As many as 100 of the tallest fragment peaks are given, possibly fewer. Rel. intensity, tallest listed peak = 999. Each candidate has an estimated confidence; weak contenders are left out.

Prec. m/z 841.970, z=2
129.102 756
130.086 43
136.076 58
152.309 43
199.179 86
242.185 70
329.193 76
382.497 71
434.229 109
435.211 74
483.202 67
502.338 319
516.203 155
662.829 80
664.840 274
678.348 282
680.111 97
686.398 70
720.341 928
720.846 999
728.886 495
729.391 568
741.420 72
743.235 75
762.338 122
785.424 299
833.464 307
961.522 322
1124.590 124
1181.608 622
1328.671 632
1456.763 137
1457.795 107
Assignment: ILKFGYQFTKQGPR (confidence 0.99)
PTMs: none; Calculated mass: 1681.9304 Da; Matched intensity: 52%; Protein's organism: Homo sapiens; Residues the ladder does not order: T9-Q11, G12-R14
Annotated peaks: 136.076 Imm-Y | 199.179 a2 | 242.185 LK internal | 329.193 y3 | 502.338 b4 | 664.840 y11(2+) | 686.398 y6 | 728.886 y12(2+) | 729.391 y12(2+) iso1 | 785.424 y13(2+) | 833.464 y7 | 961.522 y8 | 1124.590 y9 | 1181.608 y10 | 1328.671 y11 | 1456.763 y12

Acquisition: Sample from Homo sapiens. Digested with trypsin. MS2 fragmentation method: HCD.